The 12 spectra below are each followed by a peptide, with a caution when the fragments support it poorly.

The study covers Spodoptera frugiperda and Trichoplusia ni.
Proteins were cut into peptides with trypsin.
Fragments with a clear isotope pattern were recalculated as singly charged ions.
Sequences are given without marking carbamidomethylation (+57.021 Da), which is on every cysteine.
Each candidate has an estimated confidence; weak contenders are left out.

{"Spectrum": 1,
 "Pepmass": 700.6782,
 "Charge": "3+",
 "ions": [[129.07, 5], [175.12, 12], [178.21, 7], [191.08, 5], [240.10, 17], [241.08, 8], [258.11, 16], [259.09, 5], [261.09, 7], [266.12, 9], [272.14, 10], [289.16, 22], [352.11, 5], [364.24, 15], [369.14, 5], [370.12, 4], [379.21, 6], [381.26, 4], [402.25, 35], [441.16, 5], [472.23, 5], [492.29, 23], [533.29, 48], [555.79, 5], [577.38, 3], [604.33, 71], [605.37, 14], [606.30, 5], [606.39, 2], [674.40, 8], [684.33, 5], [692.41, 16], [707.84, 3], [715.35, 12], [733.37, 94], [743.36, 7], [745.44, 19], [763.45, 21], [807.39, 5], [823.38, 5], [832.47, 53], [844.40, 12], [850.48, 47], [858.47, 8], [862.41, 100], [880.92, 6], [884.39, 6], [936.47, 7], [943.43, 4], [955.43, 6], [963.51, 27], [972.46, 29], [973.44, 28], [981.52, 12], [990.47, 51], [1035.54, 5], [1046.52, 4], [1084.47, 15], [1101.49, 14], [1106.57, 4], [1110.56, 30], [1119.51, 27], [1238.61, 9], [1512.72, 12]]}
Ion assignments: y1 = 175.12, y2 = 289.16, y3 = 402.25, y4 = 533.29, y5 = 604.33, y6 = 733.37, y7 = 862.41, y8 = 990.47, y9 = 1119.51, b3 = 364.24, b4 = 492.29, b5 = 605.37, b6 = 692.41, b7 = 763.45, b8 = 850.48, b9 = 981.52, b10 = 1110.56, b10^2+ = 555.79, b11 = 1238.61, b12^2+ = 684.33, y2-NH3 = 272.14, y6-H2O = 715.35, y7-H2O = 844.40, y8-H2O = 972.46, y8-NH3 = 973.44, y9-H2O = 1101.49, b6-H2O = 674.40, b7-H2O = 745.44, b8-H2O = 832.47, b9-H2O = 963.51, a5 = 577.38, internal-EQ-H2O = 240.10, internal-EE-H2O = 241.08, internal-EQ = 258.11, internal-EE = 259.09, internal-ME = 261.09, internal-HQ = 266.12, internal-IHQ = 379.21
Peptide call: LIHQLSASMEQEEAMINR
Probability correct: 99%
Share of listed intensity explained: 86%
Observed mass: 2099.013 Da

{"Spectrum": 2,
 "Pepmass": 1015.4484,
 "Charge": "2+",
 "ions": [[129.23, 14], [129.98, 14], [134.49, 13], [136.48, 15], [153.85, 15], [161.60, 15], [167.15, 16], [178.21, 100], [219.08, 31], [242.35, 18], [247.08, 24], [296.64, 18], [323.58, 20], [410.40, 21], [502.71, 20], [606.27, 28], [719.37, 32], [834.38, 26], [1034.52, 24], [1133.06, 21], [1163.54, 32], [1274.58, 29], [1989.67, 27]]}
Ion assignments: y5 = 606.27, y6 = 719.37, y7 = 834.38, y10 = 1163.54, b2 = 247.08, y11-NH3 = 1274.58, a2 = 219.08
Peptide call: DMESYLQESLDLNETDK
Probability correct: 90%
Share of listed intensity explained: 35%
Observed mass: 2028.882 Da

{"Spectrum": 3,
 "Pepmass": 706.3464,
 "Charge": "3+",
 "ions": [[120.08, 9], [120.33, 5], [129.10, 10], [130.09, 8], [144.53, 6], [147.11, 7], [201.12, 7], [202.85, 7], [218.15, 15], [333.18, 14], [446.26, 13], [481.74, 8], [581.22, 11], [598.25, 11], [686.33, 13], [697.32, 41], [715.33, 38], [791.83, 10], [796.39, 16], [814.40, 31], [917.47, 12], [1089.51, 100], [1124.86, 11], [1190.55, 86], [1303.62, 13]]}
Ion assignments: y1 = 147.11, y2 = 218.15, y3 = 333.18, y4 = 446.26, y8 = 917.47, y10 = 1089.51, y11 = 1190.55, y12 = 1303.62, b7 = 715.33, b8 = 814.40, y1-H2O = 129.10, y1-NH3 = 130.09, y2-NH3 = 201.12, b6-H2O = 598.25, b7-H2O = 697.32, b8-H2O = 796.39
Peptide call: QGDDSIVVITGDEENVLDAK
Probability correct: 90%
Share of listed intensity explained: 84%
Species: Trichoplusia ni
Observed mass: 2116.017 Da

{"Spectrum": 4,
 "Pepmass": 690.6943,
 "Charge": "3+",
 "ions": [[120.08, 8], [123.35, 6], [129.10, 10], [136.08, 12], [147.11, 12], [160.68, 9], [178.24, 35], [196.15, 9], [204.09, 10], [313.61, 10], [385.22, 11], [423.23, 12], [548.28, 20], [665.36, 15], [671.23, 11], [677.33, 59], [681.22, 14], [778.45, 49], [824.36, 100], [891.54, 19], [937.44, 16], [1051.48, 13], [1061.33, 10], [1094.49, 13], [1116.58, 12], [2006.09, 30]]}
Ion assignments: y1 = 147.11, y3 = 423.23, y5 = 665.36, y6 = 778.45, y7 = 891.54, b3 = 385.22, b4 = 548.28, b5 = 677.33, b6 = 824.36, b7 = 937.44, b8 = 1051.48, y1-H2O = 129.10, F immonium = 120.08, Y immonium = 136.08
Peptide call: RIDYEM(ox)LNQLINKFEK
Probability correct: 99%
Share of listed intensity explained: 68%
Observed mass: 2069.061 Da

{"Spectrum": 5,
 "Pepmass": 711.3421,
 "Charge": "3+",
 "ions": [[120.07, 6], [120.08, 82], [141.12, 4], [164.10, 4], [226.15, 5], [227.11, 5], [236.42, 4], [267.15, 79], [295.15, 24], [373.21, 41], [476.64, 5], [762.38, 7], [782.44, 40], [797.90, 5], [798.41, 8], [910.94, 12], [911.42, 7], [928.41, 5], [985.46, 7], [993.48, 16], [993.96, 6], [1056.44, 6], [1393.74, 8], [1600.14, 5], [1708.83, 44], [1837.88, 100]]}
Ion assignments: y3 = 373.21, y7 = 782.44, y13^2+ = 762.38, y14^2+ = 797.90, y15 = 1708.83, y16 = 1837.88, b2 = 295.15, a2 = 267.15, internal-KP = 226.15, internal-PE = 227.11, F immonium = 120.08, y14^2+ 13C = 798.41
Peptide call: FFENAMEESHKPSPKPEK
Probability correct: 90%
Share of listed intensity explained: 82%
Observed mass: 2131.004 Da

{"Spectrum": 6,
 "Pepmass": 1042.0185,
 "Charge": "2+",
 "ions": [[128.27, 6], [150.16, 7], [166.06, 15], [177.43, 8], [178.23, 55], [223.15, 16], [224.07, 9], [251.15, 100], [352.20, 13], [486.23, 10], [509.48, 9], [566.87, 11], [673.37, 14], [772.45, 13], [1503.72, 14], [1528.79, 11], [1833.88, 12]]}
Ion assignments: y6 = 673.37, y14 = 1503.72, b2 = 251.15, b3 = 352.20, y4-NH3 = 486.23, a2 = 223.15
Peptide call: LHTLDSTADIEDVGLQNNK
Probability correct: 60%
Close rivals: something unlisted - 40%
Observed mass: 2082.022 Da

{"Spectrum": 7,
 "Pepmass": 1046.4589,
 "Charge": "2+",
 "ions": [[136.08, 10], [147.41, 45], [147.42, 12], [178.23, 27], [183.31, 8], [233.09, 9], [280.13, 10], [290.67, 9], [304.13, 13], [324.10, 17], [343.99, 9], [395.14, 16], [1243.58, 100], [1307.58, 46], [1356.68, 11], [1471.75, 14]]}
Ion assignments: y13 = 1307.58, b2 = 324.10, b3 = 395.14, y13-CH4SO = 1243.58, y14-CH4SO = 1356.68, Y immonium = 136.08
Peptide call: YCAYNIGDESAAGDLVAM(ox)R
Probability correct: 60%
Close rivals: something unlisted - 40%
Observed mass: 2090.903 Da

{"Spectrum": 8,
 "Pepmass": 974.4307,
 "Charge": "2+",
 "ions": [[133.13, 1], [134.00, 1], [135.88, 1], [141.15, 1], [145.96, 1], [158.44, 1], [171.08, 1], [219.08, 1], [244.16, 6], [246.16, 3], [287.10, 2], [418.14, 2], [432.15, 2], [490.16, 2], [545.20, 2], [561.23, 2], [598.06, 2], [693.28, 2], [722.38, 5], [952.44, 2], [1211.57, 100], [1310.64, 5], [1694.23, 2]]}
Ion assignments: y2 = 246.16, y6 = 722.38, y10 = 1211.57, y11 = 1310.64, b5-NH3 = 490.16, internal-DGN = 287.10, internal-DGNM = 418.14, internal-PYNDA = 561.23
Peptide call: GYDGNMVPYNDAIYEAR
Probability correct: 90%
Share of listed intensity explained: 81%
Species: Trichoplusia ni
Observed mass: 1946.847 Da

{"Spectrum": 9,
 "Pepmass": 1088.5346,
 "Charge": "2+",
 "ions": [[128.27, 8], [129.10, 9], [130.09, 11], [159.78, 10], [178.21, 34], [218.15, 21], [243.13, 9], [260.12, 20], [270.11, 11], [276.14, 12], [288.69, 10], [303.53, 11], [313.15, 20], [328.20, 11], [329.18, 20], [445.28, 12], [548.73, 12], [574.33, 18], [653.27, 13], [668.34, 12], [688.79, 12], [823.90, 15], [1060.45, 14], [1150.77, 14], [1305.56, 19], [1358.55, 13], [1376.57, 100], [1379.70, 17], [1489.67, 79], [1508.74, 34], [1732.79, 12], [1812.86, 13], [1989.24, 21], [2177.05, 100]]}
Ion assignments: y2 = 218.15, y4 = 445.28, y5 = 574.33, y12 = 1379.70, y13 = 1508.74, b3 = 260.12, b7 = 668.34, b12 = 1305.56, b12^2+ = 653.27, b13 = 1376.57, b13^2+ = 688.79, b14 = 1489.67, y1-H2O = 129.10, y1-NH3 = 130.09, y3-H2O = 328.20, y3-NH3 = 329.18, b4-H2O = 313.15, b13-H2O = 1358.55, b17-H2O = 1812.86, internal-LE = 243.13
Peptide call: SATAVTHEDFMDAILEVQAK
Probability correct: 90%
Share of listed intensity explained: 62%
Observed mass: 2175.055 Da

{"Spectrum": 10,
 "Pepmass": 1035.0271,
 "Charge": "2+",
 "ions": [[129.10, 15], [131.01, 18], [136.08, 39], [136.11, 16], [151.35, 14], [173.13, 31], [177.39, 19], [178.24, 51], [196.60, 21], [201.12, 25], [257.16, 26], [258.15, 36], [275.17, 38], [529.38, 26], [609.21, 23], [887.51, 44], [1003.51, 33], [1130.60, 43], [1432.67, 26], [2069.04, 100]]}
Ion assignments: y2 = 275.17, y7 = 887.51, y9 = 1130.60, b2 = 201.12, y1-H2O = 129.10, y2-H2O = 257.16, y2-NH3 = 258.15, b9-CH4SO = 1003.51, a2 = 173.13, precursor = 2069.04, Y immonium = 136.08
Peptide call: SLYSDLM(ox)IQDKEELIQK
Probability correct: 90%
Share of listed intensity explained: 67%
Species: Trichoplusia ni
Observed mass: 2068.040 Da

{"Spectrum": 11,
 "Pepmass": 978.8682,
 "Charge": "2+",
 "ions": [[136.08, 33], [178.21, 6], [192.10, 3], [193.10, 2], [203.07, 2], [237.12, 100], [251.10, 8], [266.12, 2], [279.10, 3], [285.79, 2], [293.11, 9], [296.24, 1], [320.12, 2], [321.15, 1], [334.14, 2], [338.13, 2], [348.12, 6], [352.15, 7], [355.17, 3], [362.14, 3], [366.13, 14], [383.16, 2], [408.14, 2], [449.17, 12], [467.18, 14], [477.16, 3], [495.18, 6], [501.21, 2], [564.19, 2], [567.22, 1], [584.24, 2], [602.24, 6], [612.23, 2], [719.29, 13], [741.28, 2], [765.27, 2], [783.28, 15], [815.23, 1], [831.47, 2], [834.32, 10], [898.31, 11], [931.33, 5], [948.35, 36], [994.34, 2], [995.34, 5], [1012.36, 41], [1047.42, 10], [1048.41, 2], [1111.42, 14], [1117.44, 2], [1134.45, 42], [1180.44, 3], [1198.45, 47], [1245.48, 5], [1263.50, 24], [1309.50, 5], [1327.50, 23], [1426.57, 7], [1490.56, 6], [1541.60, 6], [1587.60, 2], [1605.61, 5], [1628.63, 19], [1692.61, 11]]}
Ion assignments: y12 = 1490.56, y13 = 1605.61, y14 = 1692.61, b3 = 352.15, b4 = 467.18, y12-CH4SO = 1426.57, y13-H2O = 1587.60, y14-CH4SO = 1628.63, b3-H2O = 334.14, b4-H2O = 449.17, a2 = 237.12, internal-YSD-H2O = 348.12, internal-YSD = 366.13, Y immonium = 136.08
Peptide call: TYSDSSVECM(ox)HCDHGR
Probability correct: 60%
Close rivals: something unlisted - 40%
Observed mass: 1955.722 Da

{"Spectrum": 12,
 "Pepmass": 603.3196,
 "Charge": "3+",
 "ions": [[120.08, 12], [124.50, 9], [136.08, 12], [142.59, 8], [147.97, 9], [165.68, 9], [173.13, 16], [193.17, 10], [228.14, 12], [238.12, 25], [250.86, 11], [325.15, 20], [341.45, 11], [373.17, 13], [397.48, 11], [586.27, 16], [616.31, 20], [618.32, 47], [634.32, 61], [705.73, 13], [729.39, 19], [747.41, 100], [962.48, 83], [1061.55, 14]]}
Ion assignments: y5 = 618.32, y9 = 962.48, y10 = 1061.55, b6 = 634.32, b7 = 747.41, y3-H2O = 373.17, b6-H2O = 616.31, b7-H2O = 729.39, internal-NI = 228.14, F immonium = 120.08
Peptide call: KAFGETIVGSTVNIEDK
Probability correct: 90%
Share of listed intensity explained: 68%
Species: Trichoplusia ni
Observed mass: 1806.937 Da